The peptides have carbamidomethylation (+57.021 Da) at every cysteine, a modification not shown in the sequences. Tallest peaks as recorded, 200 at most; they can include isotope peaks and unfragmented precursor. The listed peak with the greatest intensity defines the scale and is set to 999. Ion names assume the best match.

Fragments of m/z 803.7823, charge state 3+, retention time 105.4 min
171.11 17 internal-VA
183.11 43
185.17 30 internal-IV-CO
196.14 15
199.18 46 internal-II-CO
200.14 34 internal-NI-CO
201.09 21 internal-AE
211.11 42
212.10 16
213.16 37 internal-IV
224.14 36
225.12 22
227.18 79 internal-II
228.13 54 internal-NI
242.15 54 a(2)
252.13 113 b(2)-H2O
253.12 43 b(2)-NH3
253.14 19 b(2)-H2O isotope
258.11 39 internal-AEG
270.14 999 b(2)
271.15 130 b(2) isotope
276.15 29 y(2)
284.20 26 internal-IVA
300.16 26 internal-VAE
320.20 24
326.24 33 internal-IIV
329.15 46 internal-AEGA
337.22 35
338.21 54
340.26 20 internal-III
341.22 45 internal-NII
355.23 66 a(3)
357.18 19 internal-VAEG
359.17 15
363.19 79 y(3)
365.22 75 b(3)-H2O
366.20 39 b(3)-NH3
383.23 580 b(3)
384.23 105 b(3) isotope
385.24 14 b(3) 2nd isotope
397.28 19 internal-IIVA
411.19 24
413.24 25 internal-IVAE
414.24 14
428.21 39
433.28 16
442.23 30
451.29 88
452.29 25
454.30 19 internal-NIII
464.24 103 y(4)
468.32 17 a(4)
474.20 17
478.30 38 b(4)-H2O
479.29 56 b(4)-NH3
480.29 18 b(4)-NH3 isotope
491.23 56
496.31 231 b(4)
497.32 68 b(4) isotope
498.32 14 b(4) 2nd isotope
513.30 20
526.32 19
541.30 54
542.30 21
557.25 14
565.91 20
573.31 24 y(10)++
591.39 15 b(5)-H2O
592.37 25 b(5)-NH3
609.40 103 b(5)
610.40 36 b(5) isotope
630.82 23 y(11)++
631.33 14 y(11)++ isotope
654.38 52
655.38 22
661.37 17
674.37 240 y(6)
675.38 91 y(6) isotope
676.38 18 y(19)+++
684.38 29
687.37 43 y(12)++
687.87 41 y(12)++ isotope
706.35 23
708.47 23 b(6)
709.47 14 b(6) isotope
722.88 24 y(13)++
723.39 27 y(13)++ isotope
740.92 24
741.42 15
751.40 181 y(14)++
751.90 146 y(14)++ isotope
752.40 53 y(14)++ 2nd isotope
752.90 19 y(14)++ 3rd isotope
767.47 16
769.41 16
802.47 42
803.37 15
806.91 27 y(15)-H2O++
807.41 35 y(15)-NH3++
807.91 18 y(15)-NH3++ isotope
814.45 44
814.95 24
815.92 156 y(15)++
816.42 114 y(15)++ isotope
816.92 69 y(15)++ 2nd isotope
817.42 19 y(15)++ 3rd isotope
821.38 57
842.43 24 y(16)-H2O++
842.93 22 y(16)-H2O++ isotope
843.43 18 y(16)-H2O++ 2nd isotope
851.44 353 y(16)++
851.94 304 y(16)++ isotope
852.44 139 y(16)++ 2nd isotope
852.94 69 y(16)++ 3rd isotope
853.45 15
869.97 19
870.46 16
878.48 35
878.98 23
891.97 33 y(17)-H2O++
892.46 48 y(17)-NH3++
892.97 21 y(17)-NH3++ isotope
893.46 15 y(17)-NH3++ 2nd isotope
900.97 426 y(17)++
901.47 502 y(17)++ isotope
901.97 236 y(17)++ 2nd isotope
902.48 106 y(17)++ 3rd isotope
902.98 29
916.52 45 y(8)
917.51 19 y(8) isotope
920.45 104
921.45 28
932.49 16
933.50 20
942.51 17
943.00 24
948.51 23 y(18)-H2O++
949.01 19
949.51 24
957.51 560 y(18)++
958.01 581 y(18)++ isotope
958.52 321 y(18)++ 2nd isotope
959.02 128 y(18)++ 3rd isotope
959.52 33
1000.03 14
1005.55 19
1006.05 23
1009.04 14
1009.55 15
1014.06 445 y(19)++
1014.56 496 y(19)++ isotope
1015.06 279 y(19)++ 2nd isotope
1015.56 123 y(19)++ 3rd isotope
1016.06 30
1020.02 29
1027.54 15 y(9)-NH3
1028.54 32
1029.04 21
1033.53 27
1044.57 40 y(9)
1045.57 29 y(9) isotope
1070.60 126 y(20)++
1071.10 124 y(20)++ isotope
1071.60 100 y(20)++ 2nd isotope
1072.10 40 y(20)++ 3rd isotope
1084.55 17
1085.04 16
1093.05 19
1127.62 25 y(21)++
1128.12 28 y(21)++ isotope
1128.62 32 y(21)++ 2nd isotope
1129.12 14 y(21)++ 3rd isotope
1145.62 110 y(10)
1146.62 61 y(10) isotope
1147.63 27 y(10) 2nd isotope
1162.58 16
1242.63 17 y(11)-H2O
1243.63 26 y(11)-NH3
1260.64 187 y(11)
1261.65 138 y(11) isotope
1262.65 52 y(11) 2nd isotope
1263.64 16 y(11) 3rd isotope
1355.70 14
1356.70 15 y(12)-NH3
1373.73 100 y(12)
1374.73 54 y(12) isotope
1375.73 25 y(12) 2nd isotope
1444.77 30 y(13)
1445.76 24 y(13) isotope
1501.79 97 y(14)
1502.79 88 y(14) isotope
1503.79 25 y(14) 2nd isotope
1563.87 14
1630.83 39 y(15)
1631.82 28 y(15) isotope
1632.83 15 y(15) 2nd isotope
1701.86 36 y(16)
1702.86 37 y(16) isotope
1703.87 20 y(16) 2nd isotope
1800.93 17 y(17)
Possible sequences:
1) [Acetyl]-LNIIIVAEGAIDTQNKPITSEK (0.99)
PTMs: acetylation on the N-terminus; Formula: C106H181N27O36; Calculated mass: 2408.3163 Da; Intensity explained: 87%; Bonds covered: 18 of 21; Species: Homo sapiens; Order taken from the database: N15-K16, P17-I18, E21-K22

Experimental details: Species sampled: Homo sapiens. The sample: strain: A549; material: cells; treatment: TNF-alpha; extract: FLAG-TNF receptor complex pull-down, in-gel digestion; method: SILAC labelling; fraction: 3. Enzymatic digestion was performed using trypsin. How were the ions fragmented? By HCD.